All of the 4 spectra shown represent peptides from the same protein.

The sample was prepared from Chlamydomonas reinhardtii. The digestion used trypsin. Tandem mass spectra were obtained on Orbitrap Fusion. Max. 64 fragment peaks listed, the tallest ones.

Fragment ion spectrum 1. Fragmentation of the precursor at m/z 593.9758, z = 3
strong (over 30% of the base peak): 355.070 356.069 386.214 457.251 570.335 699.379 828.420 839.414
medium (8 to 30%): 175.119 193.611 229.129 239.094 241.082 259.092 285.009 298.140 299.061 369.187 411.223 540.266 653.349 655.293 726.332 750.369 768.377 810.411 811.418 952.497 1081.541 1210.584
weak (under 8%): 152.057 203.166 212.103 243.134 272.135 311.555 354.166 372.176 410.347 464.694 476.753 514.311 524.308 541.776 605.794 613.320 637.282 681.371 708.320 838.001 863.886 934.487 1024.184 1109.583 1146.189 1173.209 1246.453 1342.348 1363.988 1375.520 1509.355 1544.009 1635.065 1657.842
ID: LPEALEDAIEELAPNR
Conf.: confident, 98%
Ion assignments:
175.119	y1
386.214	y3
193.611	y3++
457.251	y4
229.129	y4++
570.335	y5
699.379	y6
828.420	y7
411.223	b4
524.308	b5
653.349	b6
768.377	b7
839.414	b8
952.497	b9
1081.541	b10
1210.584	b11
272.135	y2-NH3
369.187	y3-NH3
681.371	y6-H2O
810.411	y7-H2O
750.369	b7-H2O
934.487	b9-H2O
811.418	a8
212.103	int PN
241.082	int EE-H2O
243.134	int LE
259.092	int EE
298.140	int PEA
354.166	int IEE-H2O
372.176	int IEE
540.266	int PEALE
655.293	int PEALED

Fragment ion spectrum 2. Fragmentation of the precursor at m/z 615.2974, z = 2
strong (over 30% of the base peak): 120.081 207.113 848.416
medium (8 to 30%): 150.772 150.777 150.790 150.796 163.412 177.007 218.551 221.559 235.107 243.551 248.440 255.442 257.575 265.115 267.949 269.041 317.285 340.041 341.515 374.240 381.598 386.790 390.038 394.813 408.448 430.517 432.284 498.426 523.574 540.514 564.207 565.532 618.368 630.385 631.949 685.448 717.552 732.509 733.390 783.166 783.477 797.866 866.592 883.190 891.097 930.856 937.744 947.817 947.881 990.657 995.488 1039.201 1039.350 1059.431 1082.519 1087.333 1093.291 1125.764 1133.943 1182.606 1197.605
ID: FSFDDMLNLK
Conf.: confident, 99%
Ion assignments:
374.240	y3
618.368	y5
733.390	y6
848.416	y7
995.488	y8
1082.519	y9
235.107	b2
207.113	a2
120.081	immonium F

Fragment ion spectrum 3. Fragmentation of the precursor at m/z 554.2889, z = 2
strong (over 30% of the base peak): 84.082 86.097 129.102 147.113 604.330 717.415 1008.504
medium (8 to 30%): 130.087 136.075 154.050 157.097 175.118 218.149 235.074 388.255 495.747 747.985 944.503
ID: VGSM[Oxidation]LTDGLAK
Conf.: confident, 99%
Ion assignments:
147.113	y1
218.149	y2
388.255	y4
604.330	y6
717.415	y7
1008.504	y10
157.097	b2
130.087	y1-NH3
944.503	y10-CH4SO
495.747	y10-H2O++
129.102	a2
235.074	int SM[Oxidation]
84.082	immonium K-NH3
86.097	immonium L/I

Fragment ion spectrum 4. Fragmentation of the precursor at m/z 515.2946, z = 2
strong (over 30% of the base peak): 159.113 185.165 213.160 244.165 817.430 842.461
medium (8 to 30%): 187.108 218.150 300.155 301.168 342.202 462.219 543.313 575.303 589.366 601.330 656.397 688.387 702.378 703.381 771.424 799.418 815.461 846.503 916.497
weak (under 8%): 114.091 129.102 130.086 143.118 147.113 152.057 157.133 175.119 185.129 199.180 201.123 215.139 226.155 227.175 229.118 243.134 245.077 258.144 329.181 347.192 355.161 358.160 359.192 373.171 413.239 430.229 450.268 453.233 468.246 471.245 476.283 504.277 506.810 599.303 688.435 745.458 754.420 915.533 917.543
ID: LVELLDEAK
Conf.: confident, 99%
Ion assignments:
147.113	y1
218.150	y2
347.192	y3
462.219	y4
575.303	y5
688.387	y6
817.430	y7
916.497	y8
213.160	b2
342.202	b3
129.102	y1-H2O
130.086	y1-NH3
201.123	y2-NH3
329.181	y3-H2O
799.418	y7-H2O
185.165	a2
358.160	int LDE
471.245	int ELLD
Probable second peptide in the scan: SVADLLADPK [z=2] - b2 187.108, y2 244.165, b3 258.144, y3 359.192, b4 373.171, y4 430.229, y5 543.313, y6 656.397, y7 771.424, y8 842.461

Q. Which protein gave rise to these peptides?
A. arginine--tRNA ligase (CHLRE_03g143887v5, A0A2K3DV46).

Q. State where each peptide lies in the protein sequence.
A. VGSMLTDGLAK (109-119), LVELLDEAK (406-414), FSFDDMLNLK (464-473), LPEALEDAIEELAPNR (524-539).

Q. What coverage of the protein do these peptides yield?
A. Covered: 46 of 595 residues = 8%.